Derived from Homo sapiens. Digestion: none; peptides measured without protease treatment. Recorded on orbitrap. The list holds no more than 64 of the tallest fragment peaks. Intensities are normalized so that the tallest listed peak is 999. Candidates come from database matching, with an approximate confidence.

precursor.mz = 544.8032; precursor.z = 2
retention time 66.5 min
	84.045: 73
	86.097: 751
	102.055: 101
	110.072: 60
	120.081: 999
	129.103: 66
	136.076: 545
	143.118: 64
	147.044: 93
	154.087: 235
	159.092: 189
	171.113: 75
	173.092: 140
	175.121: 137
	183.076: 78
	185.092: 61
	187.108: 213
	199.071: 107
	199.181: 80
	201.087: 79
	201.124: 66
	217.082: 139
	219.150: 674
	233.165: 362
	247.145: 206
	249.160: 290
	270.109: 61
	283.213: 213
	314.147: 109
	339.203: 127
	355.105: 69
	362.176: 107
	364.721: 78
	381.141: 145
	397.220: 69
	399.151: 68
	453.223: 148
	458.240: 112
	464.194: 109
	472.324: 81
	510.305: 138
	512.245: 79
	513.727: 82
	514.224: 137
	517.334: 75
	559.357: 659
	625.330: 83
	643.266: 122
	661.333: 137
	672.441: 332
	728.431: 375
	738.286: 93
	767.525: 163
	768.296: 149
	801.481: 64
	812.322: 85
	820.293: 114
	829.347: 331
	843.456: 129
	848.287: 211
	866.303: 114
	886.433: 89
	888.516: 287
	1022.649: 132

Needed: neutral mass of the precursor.
Applying (m/z − 1.00728) × 2 yields 1087.592 Da.

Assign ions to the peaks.
m/z 175.12: y_1 +R
m/z 472.32: y_4 +ALI
m/z 559.36: y_5 +S
m/z 672.44: y_6 +I
m/z 801.48: y_7 +E
m/z 888.52: y_8 +S
m/z 201.09: b_2 +EA
m/z 183.08: b_2-H2O
m/z 270.11: b_3-H2O
m/z 399.15: b_4-H2O
m/z 102.06: a_1
m/z 173.09: a_2
m/z 84.05: immonium E-H2O
m/z 86.10: immonium L/I

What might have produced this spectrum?
EASEISALIR
Reliability: 0.99

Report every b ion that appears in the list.
b2.